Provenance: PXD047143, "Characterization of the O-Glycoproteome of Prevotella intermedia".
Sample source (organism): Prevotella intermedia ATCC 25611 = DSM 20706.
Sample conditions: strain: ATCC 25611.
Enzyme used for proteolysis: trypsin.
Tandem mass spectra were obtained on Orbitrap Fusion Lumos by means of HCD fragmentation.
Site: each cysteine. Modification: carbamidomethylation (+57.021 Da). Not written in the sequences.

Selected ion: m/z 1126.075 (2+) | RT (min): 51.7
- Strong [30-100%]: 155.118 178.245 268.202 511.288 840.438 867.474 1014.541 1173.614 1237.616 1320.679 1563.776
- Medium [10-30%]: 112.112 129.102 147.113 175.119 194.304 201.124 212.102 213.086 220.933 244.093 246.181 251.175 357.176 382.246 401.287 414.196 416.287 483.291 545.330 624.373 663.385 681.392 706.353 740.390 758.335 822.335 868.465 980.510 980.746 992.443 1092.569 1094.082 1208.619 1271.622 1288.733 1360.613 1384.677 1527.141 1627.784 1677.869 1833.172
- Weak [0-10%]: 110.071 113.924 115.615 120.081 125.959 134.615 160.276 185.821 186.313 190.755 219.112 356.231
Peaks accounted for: 147.11 y1 +K, 246.18 y2 +V, 416.29 y4 +GI, 545.33 y5 +E, 1237.62 y11, 1384.68 y12 +F, 1627.78 y14 +GW, 268.20 b2 +(+26.02)-IK, 382.25 b3 +N, 511.29 b4 +E, 624.37 b5 +L, 681.39 b6 +G, 867.47 b7 +W, 1014.54 b8 +F, 129.10 y1-H2O, 1173.61 y11-CH4SO, 1320.68 y12-CH4SO, 1563.78 y14-CH4SO, 251.18 b2-NH3, 663.39 b6-H2O, 112.11 a1, 483.29 a4, 1094.08 precursor-CH4SO²⁺, 357.18 int. NEL, 414.20 int. NELG, 120.08 immonium F
Likeliest peptide: (+26.02)-IKNELGWFPETM(+15.99)FAEGIVK
Probability correct: 85%
Close rivals: none found
Mods: an acetaldehyde adduct on the N-terminus and oxidation on M12
Calculated monoisotopic mass: 2250.1395 Da
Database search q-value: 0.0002
Precursor neutral mass: 2250.135 Da
Residues whose order the peaks leave open: I1-K2, P9-A14, G16-I17